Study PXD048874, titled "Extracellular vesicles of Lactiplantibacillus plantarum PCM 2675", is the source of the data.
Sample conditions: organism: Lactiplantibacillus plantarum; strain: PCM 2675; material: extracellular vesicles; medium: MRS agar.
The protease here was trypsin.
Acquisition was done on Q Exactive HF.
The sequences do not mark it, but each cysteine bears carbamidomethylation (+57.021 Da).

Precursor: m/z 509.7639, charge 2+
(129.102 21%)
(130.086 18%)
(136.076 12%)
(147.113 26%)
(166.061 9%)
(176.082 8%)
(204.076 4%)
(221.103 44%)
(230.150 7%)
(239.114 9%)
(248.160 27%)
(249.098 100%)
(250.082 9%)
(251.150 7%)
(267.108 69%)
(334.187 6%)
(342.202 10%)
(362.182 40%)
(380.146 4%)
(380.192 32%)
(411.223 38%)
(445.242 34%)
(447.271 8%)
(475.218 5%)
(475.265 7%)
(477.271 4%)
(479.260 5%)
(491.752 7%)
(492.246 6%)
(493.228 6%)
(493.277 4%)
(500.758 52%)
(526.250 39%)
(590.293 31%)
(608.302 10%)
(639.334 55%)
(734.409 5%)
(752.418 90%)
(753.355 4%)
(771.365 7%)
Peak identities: 147.113 (y1), 248.160 (y2), 411.223 (y3), 526.250 (y4), 639.334 (y5), 752.418 (y6), 445.242 (y7^2+), 267.108 (b2), 380.192 (b3), 493.277 (b4), 608.302 (b5), 771.365 (b6), 129.102 (y1-H2O), 130.086 (y1-NH3), 230.150 (y2-H2O), 734.409 (y6-H2O), 249.098 (b2-H2O), 362.182 (b3-H2O), 475.265 (b4-H2O), 590.293 (b5-H2O), 753.355 (b6-H2O), 239.114 (a2), 500.758 (precursor-H2O^2+), 251.150 (int. HL), 342.202 (int. LID), 380.146 (int. DYT), 479.260 (int. HLID), 493.228 (int. IDYT), 136.076 (imm(Y))
Top candidate: EHLIDYTK
Certainty: 0.99
Mods: none
Calculated mass: 1017.5131 Da
Error: +0.1 ppm
Bonds covered: 7 of 7
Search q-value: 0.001
Observed mass: 1017.513 Da
Cleavage: one end was not made by the enzyme
Order taken from the database: none